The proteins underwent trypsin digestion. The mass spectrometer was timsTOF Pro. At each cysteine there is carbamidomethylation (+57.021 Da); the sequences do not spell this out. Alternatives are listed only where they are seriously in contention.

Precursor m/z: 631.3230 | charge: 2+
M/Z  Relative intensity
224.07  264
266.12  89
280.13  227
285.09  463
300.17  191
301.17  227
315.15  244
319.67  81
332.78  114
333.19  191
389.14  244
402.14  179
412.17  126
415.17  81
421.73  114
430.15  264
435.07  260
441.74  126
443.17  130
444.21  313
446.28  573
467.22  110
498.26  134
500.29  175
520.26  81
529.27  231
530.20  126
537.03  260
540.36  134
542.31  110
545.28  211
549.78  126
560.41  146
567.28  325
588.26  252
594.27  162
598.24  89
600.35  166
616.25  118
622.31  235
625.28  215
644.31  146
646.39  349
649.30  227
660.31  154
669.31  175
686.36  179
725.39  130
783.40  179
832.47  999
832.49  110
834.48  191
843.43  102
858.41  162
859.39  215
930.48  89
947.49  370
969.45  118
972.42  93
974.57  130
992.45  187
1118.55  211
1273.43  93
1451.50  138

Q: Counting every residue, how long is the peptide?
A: Residues: 10.

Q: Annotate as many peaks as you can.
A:
y2	333.19
y3	446.28
y5	646.39
y6	832.47
y7	947.49
y8++	567.28
b3	315.15
b5	616.25
y7-NH3	930.48
b4-H2O	412.17
b5-H2O	598.24
a5	588.26
p-H2O++	622.31
int. DWS	389.14

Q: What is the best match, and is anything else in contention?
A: GAWDWSLLWK (prob. 99%)

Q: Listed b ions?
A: b3 and b5.

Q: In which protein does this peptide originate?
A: Polypeptide N-acetylgalactosaminyltransferase (EOD39_6735, A0A444U932, Acipenser ruthenus), residues 415 to 424; it is shared, with other genes numbering 23.

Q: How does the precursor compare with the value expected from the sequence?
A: Calculated m/z: 631.3218; error: +1.8 ppm.